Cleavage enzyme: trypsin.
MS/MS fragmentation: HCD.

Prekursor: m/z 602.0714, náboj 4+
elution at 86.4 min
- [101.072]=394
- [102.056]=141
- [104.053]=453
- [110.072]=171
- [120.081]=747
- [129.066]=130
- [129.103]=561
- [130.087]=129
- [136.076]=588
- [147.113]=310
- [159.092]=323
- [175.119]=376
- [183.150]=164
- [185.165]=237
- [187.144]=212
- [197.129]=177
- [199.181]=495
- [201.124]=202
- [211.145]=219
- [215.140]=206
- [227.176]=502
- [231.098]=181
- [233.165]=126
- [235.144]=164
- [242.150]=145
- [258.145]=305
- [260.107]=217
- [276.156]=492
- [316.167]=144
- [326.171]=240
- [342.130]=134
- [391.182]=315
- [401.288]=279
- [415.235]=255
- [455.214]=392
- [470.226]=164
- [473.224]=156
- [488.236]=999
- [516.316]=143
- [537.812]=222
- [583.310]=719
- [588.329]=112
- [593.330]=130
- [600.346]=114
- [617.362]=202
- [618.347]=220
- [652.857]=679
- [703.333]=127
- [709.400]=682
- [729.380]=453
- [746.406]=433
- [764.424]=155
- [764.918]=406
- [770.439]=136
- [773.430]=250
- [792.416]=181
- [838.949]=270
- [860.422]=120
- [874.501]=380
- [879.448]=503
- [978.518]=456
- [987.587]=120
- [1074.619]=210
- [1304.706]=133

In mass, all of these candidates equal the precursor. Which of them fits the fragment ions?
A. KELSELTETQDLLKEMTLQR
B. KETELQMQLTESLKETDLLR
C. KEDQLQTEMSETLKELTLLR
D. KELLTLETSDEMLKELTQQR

(B)
How many b and y ions match? 3 for A, 18 for B, 3 for C and 2 for D.

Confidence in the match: almost certain
Peak assignments: y1 (175.119); y3 (401.288); y4 (516.316); y5 (617.362); y6 (746.406); y7 (874.501); y8 (987.587); y9 (1074.619); y9++ (537.812); y11 (1304.706); y11++ (652.857); y12++ (709.400); y13++ (773.430); y14++ (838.949); b2 (258.145); b4 (488.236); b6 (729.380); b7 (860.422); y10-H2O++ (593.330); y13-H2O++ (764.424); y13-NH3++ (764.918); b4-H2O (470.226); b5-H2O (583.310); internal LT-CO (187.144); internal LT-H2O (197.129); internal SL (201.124); internal LT (215.140); internal ET (231.098); internal LQ (242.150); internal QM (260.107); internal ETEL (473.224); Imm-Q (101.072); Imm-E (102.056); Imm-M (104.053)
Another precursor seems to contribute: LLVSGFWGVAR (2+, m/z 602.85): b2 (227.176); y5 (588.329); y7 (792.416); y8 (879.448); y9 (978.518)